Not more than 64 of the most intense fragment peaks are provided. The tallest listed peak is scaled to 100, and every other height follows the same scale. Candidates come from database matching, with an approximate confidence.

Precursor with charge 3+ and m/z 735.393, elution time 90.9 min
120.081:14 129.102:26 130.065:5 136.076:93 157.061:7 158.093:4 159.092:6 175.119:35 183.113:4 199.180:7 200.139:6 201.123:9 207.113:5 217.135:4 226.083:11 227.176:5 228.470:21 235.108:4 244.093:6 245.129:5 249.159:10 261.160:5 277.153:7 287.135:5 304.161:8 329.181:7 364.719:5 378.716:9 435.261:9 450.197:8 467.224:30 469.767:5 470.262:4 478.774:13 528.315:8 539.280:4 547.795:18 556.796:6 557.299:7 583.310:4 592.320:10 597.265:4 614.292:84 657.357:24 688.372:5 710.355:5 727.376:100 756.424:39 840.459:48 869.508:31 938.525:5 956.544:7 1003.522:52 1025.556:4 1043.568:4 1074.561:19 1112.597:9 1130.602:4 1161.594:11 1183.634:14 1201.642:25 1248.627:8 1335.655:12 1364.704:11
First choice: KASLQEVLSSSAYLLFYER (confidence 0.99)
Formula: C101H158N24O31 | Theoretical neutral mass: 2203.1525 Da | Explained intensity: 87% | Bonds covered: 15 of 18 | Taxon: Homo sapiens | Measured neutral mass: 2203.157 Da
Ion assignments: y1 at 175.119; y2 at 304.161; y3 at 467.224; y4 at 614.292; y5 at 727.376; y6 at 840.459; y7 at 1003.522; y8 at 1074.561; y9 at 1161.594; y10 at 1248.627; y11 at 1335.655; b2 at 200.139; b5 at 528.315; b6 at 657.357; b6++ at 329.181; b7 at 756.424; b7++ at 378.716; b8 at 869.508; b8++ at 435.261; b9 at 956.544; b9++ at 478.774; b10 at 1043.568; b11 at 1130.602; b12 at 1201.642; b13 at 1364.704; y1-NH3 at 158.093; y2-NH3 at 287.135; y3-NH3 at 450.197; y4-NH3 at 597.265; y5-NH3 at 710.355; b2-NH3 at 183.113; b9-H2O at 938.525; b9-H2O++ at 469.767; b9-NH3++ at 470.262; b10-H2O at 1025.556; b11-H2O at 1112.597; b11-H2O++ at 556.796; b12-H2O at 1183.634; b12-H2O++ at 592.320; LL-CO internal at 199.180; SL internal at 201.123; AY-CO internal at 207.113; LL internal at 227.176; AY internal at 235.108; YL-CO internal at 249.159; LF internal at 261.160; YL internal at 277.153; F immonium at 120.081; Y immonium at 136.076; b11-H2O++ iso1 at 557.299

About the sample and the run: Organism of origin: Homo sapiens. Experimental condition: strain: HEK-293T; material: nuclear extract; extract: mNeonGreen-Trap immunoprecipitation. Proteolysis was carried out with trypsin. How were the spectra acquired? On Orbitrap Exploris 480, using HCD.